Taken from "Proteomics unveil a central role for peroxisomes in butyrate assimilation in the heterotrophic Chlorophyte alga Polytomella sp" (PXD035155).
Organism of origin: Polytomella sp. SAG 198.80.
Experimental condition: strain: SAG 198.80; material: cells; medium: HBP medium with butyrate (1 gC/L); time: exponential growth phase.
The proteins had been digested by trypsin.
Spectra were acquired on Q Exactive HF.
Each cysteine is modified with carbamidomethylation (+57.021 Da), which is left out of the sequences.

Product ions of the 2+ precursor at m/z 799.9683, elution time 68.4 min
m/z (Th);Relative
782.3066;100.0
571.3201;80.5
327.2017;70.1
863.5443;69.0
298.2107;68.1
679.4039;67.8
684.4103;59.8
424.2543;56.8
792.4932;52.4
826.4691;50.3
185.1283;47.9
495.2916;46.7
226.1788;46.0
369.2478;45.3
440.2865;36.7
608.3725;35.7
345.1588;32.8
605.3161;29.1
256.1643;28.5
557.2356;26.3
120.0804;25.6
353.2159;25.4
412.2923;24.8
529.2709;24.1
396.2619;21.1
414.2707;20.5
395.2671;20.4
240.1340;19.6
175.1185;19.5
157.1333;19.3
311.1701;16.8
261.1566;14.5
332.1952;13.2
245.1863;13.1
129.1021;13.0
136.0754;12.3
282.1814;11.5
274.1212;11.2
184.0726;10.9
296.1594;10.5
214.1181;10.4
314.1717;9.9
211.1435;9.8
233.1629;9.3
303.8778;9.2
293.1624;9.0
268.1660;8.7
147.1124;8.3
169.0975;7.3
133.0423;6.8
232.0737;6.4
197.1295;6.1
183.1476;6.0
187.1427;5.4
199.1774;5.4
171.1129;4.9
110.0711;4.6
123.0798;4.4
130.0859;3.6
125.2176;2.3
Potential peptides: {"AILAAPAAIAFICALL": 0.99}
Modifications: only the fixed ones
Formula: C76H127N17O18S
Theoretical neutral mass: 1597.9266 Da
Precursor mass error: -2.8 ppm
Bond coverage: 9 of 15
From protein: Uncharacterized protein (PPAR00522_LOCUS21716, A0A7S0YT11)
Residues whose order the peaks leave open: A1-I2, P6-A7, F11-A14
Marked peaks:
  120.0804 Imm-F
  133.0423 Imm-C(cam)
  157.1333 a2
  185.1283 b2
  240.1340 int. AAP
  245.1863 y2
  256.1643 int. LAA
  298.2107 b3
  311.1701 int. AAPA
  327.2017 int. AAIA
  332.1952 int. IAF
  345.1588 int. ICA
  353.2159 int. LAAP
  369.2478 b4
  412.2923 a5
  424.2543 int. PAAIA
  440.2865 b5
  571.3201 int. PAAIAF
  608.3725 b7
  679.4039 b8
  792.4932 b9
  863.5443 b10